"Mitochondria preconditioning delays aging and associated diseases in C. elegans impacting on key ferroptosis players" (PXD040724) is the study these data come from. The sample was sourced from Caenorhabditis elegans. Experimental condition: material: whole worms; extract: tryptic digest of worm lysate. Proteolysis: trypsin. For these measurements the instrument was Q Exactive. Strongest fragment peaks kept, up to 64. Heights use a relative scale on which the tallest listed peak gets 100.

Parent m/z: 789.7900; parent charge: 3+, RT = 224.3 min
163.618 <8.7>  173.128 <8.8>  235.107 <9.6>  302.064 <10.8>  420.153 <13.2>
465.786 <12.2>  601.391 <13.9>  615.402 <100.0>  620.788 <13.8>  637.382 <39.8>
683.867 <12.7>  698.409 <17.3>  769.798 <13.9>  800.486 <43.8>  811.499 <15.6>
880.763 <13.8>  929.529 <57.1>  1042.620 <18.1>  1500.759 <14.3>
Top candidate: LKIDDLLVTLSNLEAEINLLK
Estimated probability: 0.90
Mods: none | Chemical formula: C107H187N25O34 | Monoisotopic mass: 2366.3672 Da | Precursor error: -8.0 ppm | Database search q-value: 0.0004 | Source protein: Intermediate filament protein ifa-2 (mua-6, O02365)
What each peak is: b6 at 698.409 | y7 at 800.486 | b7 at 811.499 | y8 at 929.529 | y9 at 1042.620